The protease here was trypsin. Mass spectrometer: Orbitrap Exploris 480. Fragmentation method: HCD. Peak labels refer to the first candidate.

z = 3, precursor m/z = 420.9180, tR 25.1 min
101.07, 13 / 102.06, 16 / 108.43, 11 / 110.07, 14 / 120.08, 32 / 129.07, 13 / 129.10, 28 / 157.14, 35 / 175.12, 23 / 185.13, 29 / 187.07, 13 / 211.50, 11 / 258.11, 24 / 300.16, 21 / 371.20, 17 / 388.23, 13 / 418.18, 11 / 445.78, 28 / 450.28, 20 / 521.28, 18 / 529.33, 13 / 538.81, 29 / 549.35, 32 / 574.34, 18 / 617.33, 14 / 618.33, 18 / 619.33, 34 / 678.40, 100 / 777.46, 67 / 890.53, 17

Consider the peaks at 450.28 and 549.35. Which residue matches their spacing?
The two peaks differ by 99.07; this matches valine (V), residue mass 99.07.

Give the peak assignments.
mz,ion
101.07,int. AG-CO
102.06,imm(E)
120.08,imm(F)
129.07,int. AG
157.14,a_2
175.12,y_1
185.13,b_2
187.07,int. GE
258.11,int. AGE
300.16,int. GEL
371.20,b_4
445.78,y_7^2
450.28,y_3
538.81,y_9^2
549.35,y_4
574.34,y_10^2
678.40,y_5
777.46,y_6
890.53,y_7

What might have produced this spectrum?
IAGELVEVFKR (confident)